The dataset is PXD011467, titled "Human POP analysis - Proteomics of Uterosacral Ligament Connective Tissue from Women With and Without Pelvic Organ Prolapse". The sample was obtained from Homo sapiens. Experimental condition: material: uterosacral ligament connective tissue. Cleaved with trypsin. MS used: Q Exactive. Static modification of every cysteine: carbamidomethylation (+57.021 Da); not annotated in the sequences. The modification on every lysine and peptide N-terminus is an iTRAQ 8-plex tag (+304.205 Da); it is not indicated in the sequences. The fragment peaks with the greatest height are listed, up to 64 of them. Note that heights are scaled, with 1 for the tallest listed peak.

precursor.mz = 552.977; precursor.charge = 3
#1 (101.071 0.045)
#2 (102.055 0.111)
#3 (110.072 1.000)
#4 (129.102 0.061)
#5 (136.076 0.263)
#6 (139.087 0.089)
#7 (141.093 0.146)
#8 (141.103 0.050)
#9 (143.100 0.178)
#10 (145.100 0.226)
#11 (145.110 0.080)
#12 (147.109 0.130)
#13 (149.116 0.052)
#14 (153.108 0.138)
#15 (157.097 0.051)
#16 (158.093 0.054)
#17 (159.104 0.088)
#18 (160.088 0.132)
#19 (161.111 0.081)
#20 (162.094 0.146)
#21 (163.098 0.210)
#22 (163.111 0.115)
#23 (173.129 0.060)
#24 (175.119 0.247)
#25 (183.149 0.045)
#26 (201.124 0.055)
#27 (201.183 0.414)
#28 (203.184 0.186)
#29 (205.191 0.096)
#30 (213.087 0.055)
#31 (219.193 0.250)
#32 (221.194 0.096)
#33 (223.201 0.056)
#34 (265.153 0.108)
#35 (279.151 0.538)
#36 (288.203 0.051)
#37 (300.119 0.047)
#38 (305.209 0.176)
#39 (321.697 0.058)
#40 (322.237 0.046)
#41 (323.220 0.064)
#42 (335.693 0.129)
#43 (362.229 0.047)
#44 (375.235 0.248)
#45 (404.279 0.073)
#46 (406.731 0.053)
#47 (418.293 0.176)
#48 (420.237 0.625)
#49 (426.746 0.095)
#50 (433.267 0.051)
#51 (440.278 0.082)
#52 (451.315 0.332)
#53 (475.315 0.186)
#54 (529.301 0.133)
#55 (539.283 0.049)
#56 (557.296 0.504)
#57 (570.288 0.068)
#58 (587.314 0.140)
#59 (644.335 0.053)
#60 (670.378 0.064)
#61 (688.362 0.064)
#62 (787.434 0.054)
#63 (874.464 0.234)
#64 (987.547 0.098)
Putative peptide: DHLISVTPDSIR
Match probability: 99%
Chemical formula: C65[13C]7H121N20[15N]O23; Theoretical neutral mass: 1655.9149 Da; Intensity explained: 48%; Source protein: Inter-alpha-trypsin inhibitor heavy chain H5 (ITIH5, Q86UX2); Taxon: Homo sapiens; Precursor neutral mass: 1655.909 Da
Ion assignments:
#1 (101.071 0.045) "?"
#2 (102.055 0.111) "?"
#3 (110.072 1.000) "H immonium"
#4 (129.102 0.061) "?"
#5 (136.076 0.263) "?"
#6 (139.087 0.089) "?"
#7 (141.093 0.146) "?"
#8 (141.103 0.050) "?"
#9 (143.100 0.178) "?"
#10 (145.100 0.226) "?"
#11 (145.110 0.080) "?"
#12 (147.109 0.130) "?"
#13 (149.116 0.052) "?"
#14 (153.108 0.138) "?"
#15 (157.097 0.051) "?"
#16 (158.093 0.054) "y1-NH3"
#17 (159.104 0.088) "?"
#18 (160.088 0.132) "?"
#19 (161.111 0.081) "?"
#20 (162.094 0.146) "?"
#21 (163.098 0.210) "?"
#22 (163.111 0.115) "?"
#23 (173.129 0.060) "IS-CO internal"
#24 (175.119 0.247) "y1"
#25 (183.149 0.045) "?"
#26 (201.124 0.055) "IS internal"
#27 (201.183 0.414) "?"
#28 (203.184 0.186) "?"
#29 (205.191 0.096) "?"
#30 (213.087 0.055) "PD internal"
#31 (219.193 0.250) "?"
#32 (221.194 0.096) "?"
#33 (223.201 0.056) "?"
#34 (265.153 0.108) "?"
#35 (279.151 0.538) "b2(2+)"
#36 (288.203 0.051) "y2"
#37 (300.119 0.047) "PDS internal"
#38 (305.209 0.176) "?"
#39 (321.697 0.058) "?"
#40 (322.237 0.046) "?"
#41 (323.220 0.064) "?"
#42 (335.693 0.129) "b3(2+)"
#43 (362.229 0.047) "?"
#44 (375.235 0.248) "y3"
#45 (404.279 0.073) "?"
#46 (406.731 0.053) "?"
#47 (418.293 0.176) "?"
#48 (420.237 0.625) "b1"
#49 (426.746 0.095) "b5-H2O(2+)"
#50 (433.267 0.051) "?"
#51 (440.278 0.082) "?"
#52 (451.315 0.332) "?"
#53 (475.315 0.186) "?"
#54 (529.301 0.133) "a2"
#55 (539.283 0.049) "b2-H2O"
#56 (557.296 0.504) "b2"
#57 (570.288 0.068) "y5-NH3"
#58 (587.314 0.140) "y5"
#59 (644.335 0.053) "?"
#60 (670.378 0.064) "b3"
#61 (688.362 0.064) "y6"
#62 (787.434 0.054) "y7"
#63 (874.464 0.234) "y8"
#64 (987.547 0.098) "y9"